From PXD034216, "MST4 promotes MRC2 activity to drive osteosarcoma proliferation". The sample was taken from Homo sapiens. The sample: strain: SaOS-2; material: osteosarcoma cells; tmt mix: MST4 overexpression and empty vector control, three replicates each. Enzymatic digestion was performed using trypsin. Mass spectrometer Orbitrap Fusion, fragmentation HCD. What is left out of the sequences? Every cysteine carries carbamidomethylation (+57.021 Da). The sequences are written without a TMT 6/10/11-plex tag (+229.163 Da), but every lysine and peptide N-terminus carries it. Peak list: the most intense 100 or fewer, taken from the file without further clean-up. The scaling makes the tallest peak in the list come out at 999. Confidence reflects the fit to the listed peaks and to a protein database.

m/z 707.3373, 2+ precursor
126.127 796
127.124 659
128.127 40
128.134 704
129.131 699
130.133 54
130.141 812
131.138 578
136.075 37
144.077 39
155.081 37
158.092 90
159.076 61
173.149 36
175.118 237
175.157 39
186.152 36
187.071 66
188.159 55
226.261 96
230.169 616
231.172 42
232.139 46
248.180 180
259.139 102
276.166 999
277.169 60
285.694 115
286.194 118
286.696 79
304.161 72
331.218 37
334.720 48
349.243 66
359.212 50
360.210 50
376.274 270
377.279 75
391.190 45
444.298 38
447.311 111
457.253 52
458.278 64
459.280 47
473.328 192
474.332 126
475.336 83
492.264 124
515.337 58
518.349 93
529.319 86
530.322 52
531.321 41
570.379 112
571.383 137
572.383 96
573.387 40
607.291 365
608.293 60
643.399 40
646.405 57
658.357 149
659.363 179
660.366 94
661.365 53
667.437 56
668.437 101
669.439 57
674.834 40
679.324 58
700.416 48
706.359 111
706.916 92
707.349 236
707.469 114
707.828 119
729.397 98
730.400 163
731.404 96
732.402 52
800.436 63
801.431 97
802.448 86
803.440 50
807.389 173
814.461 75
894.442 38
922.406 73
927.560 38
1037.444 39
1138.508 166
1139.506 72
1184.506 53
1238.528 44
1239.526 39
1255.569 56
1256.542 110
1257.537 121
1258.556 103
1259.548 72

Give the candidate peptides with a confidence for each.
FDDVTSEDTR (prob. 0.99)

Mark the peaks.
175.118 is y_1, 276.166 is y_2, 391.190 is y_3, 807.389 is y_7, 922.406 is y_8, 1037.444 is y_9, 492.264 is b_2, 607.291 is b_3, 894.442 is b_6, 1138.508 is b_8, 158.092 is y_1-17, 259.139 is y_2-17, 349.243 is a_1, 230.169 is intact tag, 126.127 is reporter ion, 127.124 is reporter ion, 128.127 is reporter ion, 128.134 is reporter ion, 129.131 is reporter ion, 130.133 is reporter ion, 130.141 is reporter ion, 131.138 is reporter ion, 231.172 is intact tag 13C, 277.169 is y_2 13C, 608.293 is b_3 13C, 1139.506 is b_8 13C